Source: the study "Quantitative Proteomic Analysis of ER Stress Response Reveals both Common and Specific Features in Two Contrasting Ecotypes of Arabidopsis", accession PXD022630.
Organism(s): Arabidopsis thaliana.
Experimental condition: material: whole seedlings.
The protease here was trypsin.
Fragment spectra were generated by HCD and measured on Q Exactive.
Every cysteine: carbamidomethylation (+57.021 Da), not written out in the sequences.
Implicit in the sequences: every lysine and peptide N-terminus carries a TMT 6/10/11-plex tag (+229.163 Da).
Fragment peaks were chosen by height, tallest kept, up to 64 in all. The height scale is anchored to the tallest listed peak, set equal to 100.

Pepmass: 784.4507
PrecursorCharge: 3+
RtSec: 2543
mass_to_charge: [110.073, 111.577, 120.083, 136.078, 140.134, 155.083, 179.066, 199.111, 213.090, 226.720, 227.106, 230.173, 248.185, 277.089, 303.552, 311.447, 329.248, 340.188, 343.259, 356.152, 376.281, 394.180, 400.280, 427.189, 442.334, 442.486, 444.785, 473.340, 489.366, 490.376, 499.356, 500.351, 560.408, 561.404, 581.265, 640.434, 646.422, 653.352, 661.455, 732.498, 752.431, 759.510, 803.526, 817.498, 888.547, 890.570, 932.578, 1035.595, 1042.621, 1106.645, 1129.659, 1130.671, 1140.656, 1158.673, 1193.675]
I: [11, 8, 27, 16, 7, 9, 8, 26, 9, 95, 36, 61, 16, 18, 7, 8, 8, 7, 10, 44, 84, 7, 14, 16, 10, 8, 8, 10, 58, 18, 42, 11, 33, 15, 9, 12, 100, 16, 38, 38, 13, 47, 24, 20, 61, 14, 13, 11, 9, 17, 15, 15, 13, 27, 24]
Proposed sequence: GLVFIEM(+15.99)ASPEEAATALK (secure)
Elemental formula: C100[13C]8H177N21[15N]2O32S
Monoisotopic mass: 2350.2860 Da
Matched intensity: 73%
Bonds covered: 15 of 17
Stretches of unproven order: G1-L2, P10-E11
Identified fragments:
y1	376.281
y2	489.366
y3	560.408
y4	661.455
y5	732.498
y6	803.526
y7	932.578
y9	1158.673
b2	400.280
b3	499.356
b4	646.422
b5	759.510
b6	888.547
b7	1035.595
b8	1106.645
b9	1193.675
y9-18	1140.656
b8-64	1042.621
b9-64	1129.659
int. PE-28	199.111
int. PE	227.106
int. EM(+15.99)	277.089
int. PEE	356.152
int. PEEA	427.189
immonium F	120.083
tag ion	230.173
y2 M+1	490.376
b3 M+1	500.351
y3 M+1	561.404
b9-64 M+1	1130.671